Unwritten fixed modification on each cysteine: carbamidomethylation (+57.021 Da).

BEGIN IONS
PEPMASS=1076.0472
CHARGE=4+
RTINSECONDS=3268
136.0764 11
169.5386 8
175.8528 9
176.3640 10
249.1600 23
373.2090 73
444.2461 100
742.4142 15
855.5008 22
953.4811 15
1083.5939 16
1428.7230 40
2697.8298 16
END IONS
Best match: YITSLNEDSTVHGFLVQLPLDSENSINTEEVINAIAPEK as its M+1 isotope - speculative; else YITSLNEDSTVHGFLVQLPLDSENSIN(deam)TEEVINAIAPEK - speculative
Deamidation and a 13C precursor both add about 1 Da.
Interpreted peaks (top candidate): {"136.0764": "imm. Y", "249.1600": "a2", "373.2090": "y3", "444.2461": "y4", "742.4142": "y7", "855.5008": "y8", "1083.5939": "y10", "1428.7230": "b26-NH3^2"}

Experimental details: The sample material stems from Homo sapiens. The digest was prepared with trypsin. The method of fragmentation was HCD.